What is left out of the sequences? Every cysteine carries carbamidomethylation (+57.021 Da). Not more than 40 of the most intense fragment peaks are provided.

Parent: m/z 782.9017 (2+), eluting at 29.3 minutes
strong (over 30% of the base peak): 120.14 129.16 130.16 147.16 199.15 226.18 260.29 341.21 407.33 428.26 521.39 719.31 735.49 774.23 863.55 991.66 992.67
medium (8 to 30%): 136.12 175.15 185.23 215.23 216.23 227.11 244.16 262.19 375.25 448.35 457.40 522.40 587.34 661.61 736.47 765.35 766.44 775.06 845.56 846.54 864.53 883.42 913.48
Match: ENDSQKQTINFLK [very strong, 99%]
Elemental formula: C67H109N19O24 | Monoisotopic mass: 1563.7893 Da | Bonds covered: 8 of 12 | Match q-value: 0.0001 | Source protein: Uncharacterized protein (A0A913XQA7) | Location: 681-693 | Taxon: Exaiptasia diaphana | Measured neutral mass: 1563.789 Da
Fragment annotation: 147.16 (y1), 260.29 (y2), 407.33 (y3), 521.39 (y4), 735.49 (y6), 863.55 (y7), 991.66 (y8), 661.61 (y11++), 244.16 (b2), 129.16 (y1-H2O), 845.56 (y7-H2O), 846.54 (y7-NH3), 226.18 (b2-H2O), 341.21 (b3-H2O), 428.26 (b4-H2O), 913.48 (b8-H2O), 774.23 (prec-H2O++), 120.14 (imm. F), 522.40 (y4 isotope), 736.47 (y6 isotope), 864.53 (y7 isotope), 992.67 (y8 isotope)

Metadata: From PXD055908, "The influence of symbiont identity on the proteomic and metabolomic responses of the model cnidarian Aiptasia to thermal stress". Biological source: Exaiptasia diaphana. Sample details: material: host tissue fraction (symbionts removed). Protease used: trypsin. Which instrument and fragmentation? Orbitrap Fusion Lumos and HCD. The fragment scans are low resolution (about ±0.5 m/z).